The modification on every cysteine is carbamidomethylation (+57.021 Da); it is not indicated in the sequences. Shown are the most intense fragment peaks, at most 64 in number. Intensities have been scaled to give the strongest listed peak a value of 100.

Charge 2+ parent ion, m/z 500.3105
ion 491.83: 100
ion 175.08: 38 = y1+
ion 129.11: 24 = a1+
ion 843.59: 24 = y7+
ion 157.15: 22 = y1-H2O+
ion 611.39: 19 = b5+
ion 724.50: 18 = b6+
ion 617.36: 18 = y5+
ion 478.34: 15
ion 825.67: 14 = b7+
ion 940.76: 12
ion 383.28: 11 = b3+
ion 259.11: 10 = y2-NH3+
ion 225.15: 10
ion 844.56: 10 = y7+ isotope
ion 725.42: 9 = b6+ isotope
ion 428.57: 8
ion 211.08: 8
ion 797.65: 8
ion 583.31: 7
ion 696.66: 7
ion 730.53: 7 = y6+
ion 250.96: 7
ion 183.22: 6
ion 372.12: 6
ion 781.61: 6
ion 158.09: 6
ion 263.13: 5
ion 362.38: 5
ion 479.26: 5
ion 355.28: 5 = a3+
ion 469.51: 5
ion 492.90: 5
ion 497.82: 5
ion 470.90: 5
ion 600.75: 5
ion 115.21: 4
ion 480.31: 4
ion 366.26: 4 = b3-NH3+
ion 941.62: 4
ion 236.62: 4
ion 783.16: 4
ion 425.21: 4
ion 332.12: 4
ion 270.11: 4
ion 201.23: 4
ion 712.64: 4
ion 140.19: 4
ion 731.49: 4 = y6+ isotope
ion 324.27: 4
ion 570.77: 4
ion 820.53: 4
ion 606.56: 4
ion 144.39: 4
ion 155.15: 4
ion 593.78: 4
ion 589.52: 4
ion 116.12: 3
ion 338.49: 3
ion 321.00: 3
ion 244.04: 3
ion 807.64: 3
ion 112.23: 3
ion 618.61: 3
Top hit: RLLPMLTR (near certain)
Modified residues: none
Elemental formula: C44H82N14O10S
Precursor error: +0.5 ppm
Share of listed intensity explained: 41%
Bonds covered: 6 of 7
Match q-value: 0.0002
Neutral mass: 998.606 Da

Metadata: Sample origin: Methylorubrum extorquens PA1. enzyme=trypsin. Spectra from Orbitrap Fusion, fragmentation method HCD. Fragments were measured at unit resolution, so match them within 0.5 m/z.